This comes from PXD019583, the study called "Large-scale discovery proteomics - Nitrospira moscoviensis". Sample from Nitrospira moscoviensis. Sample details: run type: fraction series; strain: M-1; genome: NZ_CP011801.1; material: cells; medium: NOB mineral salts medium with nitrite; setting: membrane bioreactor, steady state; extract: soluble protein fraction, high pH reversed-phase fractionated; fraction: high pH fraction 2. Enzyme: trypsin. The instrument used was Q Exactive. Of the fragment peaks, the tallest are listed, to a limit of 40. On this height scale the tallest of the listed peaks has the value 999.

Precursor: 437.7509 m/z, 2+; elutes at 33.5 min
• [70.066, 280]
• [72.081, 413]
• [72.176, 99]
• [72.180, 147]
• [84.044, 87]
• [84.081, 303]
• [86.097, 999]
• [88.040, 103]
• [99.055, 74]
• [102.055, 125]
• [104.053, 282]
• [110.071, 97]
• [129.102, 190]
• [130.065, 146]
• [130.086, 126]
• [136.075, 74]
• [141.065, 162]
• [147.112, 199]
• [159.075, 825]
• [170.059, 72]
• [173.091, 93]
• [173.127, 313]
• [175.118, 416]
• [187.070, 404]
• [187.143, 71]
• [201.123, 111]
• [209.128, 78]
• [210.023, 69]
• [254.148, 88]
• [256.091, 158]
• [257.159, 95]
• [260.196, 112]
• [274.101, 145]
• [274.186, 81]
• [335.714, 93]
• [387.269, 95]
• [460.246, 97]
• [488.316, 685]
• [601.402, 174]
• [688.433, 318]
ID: DASITIVR, very strong
Modifications: none; Formula: C37H67N11O13; Calculated mass: 873.4920 Da; Precursor mass error: -5.4 ppm; Backbone bonds with an ion: 6 of 7; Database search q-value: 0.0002; Source protein: DNA binding HTH domain-containing protein (NITMOv2_0331, A0A0K2G7C4); Neutral mass: 873.487 Da
Identified fragments:
175.12  y1
274.19  y2
387.27  y3
488.32  y4
601.40  y5
688.43  y6
187.07  b2
274.10  b3
257.16  y2-NH3
335.71  y6-H2O++
256.09  b3-H2O
88.04  a1
159.08  a2
173.13  int(SI-CO)
201.12  int(SI)
72.08  immonium V
86.10  immonium L/I